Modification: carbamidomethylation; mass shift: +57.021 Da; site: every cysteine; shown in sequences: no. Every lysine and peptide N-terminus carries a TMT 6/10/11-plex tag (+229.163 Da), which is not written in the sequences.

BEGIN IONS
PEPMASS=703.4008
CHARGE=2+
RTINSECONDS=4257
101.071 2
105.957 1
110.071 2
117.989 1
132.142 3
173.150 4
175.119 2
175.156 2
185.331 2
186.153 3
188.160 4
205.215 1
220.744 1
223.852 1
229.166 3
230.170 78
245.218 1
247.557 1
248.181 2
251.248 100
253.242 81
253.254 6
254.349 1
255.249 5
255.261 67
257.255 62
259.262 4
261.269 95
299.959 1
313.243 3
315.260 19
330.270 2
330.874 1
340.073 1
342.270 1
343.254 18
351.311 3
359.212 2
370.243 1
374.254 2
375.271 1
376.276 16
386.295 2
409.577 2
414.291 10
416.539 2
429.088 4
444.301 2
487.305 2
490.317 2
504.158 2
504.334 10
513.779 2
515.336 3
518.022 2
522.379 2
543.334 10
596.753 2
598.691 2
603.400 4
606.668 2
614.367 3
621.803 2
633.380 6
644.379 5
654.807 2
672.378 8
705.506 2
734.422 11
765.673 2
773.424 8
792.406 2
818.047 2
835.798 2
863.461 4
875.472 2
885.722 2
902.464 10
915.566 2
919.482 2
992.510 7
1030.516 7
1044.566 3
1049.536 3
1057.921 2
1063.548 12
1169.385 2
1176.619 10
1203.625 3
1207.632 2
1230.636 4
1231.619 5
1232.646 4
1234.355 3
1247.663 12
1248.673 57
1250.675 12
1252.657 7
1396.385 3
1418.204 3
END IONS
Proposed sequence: IAEETEQK, very high
Calculated mass: 1404.7866 Da | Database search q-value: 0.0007 | Species: Mytilus galloprovincialis | Neutral mass: 1404.787 Da | Order not shown by the fragments: none
Identified fragments:
y1: 376.276
y2: 504.334
y3: 633.380
y4: 734.422
y5: 863.461
y6: 992.510
y7: 1063.548
b1: 343.254
b2: 414.291
b3: 543.334
b4: 672.378
b5: 773.424
b6: 902.464
b7: 1030.516
y2-NH3: 487.305
a1: 315.260
a2: 386.295
a3: 515.336
a4: 644.379
immonium Q: 101.071
cleaved tag: 230.170

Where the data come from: The sample analysed here came from Mytilus galloprovincialis. Conditions of this sample: run type: fraction series; material: gills; mixed conditions: control, solvent control (acetone) and TDCPP 10 µg/L at 7 and 28 days; extract: high pH reversed-phase peptide fraction; fraction: fraction 1. The peptides come from proteins digested with trypsin. Instrument used: LTQ Orbitrap Elite.